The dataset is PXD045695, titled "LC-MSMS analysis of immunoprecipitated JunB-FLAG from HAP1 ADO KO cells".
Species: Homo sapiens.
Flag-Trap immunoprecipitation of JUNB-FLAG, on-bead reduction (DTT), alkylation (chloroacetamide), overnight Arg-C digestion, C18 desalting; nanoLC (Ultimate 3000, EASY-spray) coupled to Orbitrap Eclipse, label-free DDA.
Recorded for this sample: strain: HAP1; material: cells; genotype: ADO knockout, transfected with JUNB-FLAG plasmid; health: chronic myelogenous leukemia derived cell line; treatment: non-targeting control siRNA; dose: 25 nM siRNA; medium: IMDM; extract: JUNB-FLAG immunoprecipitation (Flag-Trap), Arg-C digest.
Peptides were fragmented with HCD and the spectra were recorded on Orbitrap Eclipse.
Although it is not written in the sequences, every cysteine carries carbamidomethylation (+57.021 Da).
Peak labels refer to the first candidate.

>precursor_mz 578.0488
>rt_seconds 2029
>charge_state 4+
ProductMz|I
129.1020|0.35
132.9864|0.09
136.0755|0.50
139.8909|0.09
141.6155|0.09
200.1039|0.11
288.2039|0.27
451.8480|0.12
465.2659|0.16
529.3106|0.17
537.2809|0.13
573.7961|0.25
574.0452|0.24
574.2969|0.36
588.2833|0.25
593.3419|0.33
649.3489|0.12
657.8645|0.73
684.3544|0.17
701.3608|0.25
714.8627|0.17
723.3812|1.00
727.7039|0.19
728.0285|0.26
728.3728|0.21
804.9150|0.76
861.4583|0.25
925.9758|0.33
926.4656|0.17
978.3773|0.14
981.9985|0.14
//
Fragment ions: 288.2039 = y2 +LR, 465.2659 = y7^2, 529.3106 = y8^2 +K, 593.3419 = y9^2 +Q, 657.8645 = y10^2 +E, 723.3812 = y11^2 +M, 804.9150 = y12^2 +Y, 861.4583 = y13^2 +L, 925.9758 = y14^2 +E, 727.7039 = y17^3 +MAQ, 588.2833 = b5, 701.3608 = b6 +L, 649.3489 = y10-NH3^2, 714.8627 = y11-NH3^2, 573.7961 = precursor-NH3^4, 200.1039 = int AQ, 136.0755 = imm(Y), 574.0452 = precursor-NH3^4 13C, 574.2969 = precursor-NH3^4 13C2
Suggested sequence: KMAQELYMEQKNERLELR (prob. 99%)
Modifications: none | Molecular formula: C98H165N29O31S2 | Monoisotopic mass: 2308.1668 Da | Precursor mass error: -0.3 ppm | Share of listed intensity explained: 77% | Backbone bonds with an ion: 10 of 17 | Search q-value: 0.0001 | Source protein: Eukaryotic translation initiation factor 3 subunit B (EIF3B, P55884) | Residues: 762-779 | Species: Homo sapiens | Order not shown by the fragments: M2-Q4, N12-E16, L17-R18